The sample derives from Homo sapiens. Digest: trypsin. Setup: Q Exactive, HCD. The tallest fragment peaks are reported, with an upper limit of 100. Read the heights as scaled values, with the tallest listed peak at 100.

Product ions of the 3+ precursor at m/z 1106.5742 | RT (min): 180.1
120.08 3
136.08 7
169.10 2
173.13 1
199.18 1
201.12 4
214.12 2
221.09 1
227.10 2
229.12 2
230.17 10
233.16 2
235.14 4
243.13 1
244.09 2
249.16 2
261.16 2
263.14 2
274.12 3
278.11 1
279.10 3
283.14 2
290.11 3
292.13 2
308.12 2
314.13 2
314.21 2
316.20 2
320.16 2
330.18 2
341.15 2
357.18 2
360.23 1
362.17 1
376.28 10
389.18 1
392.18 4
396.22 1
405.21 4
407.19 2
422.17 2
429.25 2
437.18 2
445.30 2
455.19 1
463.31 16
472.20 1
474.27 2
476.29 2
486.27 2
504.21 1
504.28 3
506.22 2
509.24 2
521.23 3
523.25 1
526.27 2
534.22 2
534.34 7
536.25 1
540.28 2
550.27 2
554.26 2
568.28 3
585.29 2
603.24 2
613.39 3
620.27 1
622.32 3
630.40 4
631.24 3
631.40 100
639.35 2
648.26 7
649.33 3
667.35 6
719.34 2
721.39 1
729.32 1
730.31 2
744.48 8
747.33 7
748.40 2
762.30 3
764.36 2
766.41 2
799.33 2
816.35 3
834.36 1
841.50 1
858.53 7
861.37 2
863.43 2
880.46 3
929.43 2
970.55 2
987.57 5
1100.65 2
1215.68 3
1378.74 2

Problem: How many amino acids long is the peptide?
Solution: Residue count: 28.

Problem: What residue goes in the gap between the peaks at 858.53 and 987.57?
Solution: The spacing of 129.04 matches glutamate (E), whose residue mass is 129.04.

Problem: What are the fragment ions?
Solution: 376.28 (y1+ +K(tmt)), 463.31 (y2+ +S), 534.34 (y3+ +A), 631.40 (y4+ +P), 316.20 (y4++), 744.48 (y5+ +L), 858.53 (y6+ +N), 987.57 (y7+ +E), 1100.65 (y8+ +L), 1215.68 (y9+ +D), 1378.74 (y10+ +Y), 263.14 (b2+ +VY), 320.16 (b3+ +G), 407.19 (b4+ +S), 554.26 (b5+ +F), 667.35 (b6+ +L), 766.41 (b7+ +V), 880.46 (b8+ +N), 445.30 (y2-H2O+), 613.39 (y4-H2O+), 841.50 (y6-NH3+), 970.55 (y7-NH3+), 389.18 (b4-H2O+), 536.25 (b5-H2O+), 649.33 (b6-H2O+), 748.40 (b7-H2O+), 863.43 (b8-NH3+), 235.14 (a2+), 526.27 (a5+), 639.35 (a6+), 169.10 (int PA), 173.13 (int SL-CO), 201.12 (int SL), 214.12 (int VN), 221.09 (int YG), 227.10 (int PE), 229.12 (int DL), 233.16 (int FL-CO), 243.13 (int LE), 244.09 (int EN), 261.16 (int FL), 274.12 (int GSF-H2O), 278.11 (int YN), 279.10 (int YD), 290.11 (int YGS-H2O), 292.13 (int GSF), 308.12 (int YGS), 314.13 (int PES), 314.21 (int SLL), 341.15 (int NPE), 357.18 (int LEN), 360.23 (int FLV), 392.18 (int LYD), 396.22 (int NLPA), 405.21 (int GSFL), 422.17 (int SGYN), 455.19 (int YGSF), 472.20 (int DLEN), 474.27 (int FLVN), 534.22 (int PESGY), 648.26 (int PESGYN), 120.08 (imm F), 136.08 (imm Y), 230.17 (intact tag)

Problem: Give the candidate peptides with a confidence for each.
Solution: VYGSFLVNPESGYNVSLLYDLENLPASK(tmt)
Certainty: 99%

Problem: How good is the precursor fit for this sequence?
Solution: A theoretical m/z of 1106.5763 puts the error at -1.9 ppm.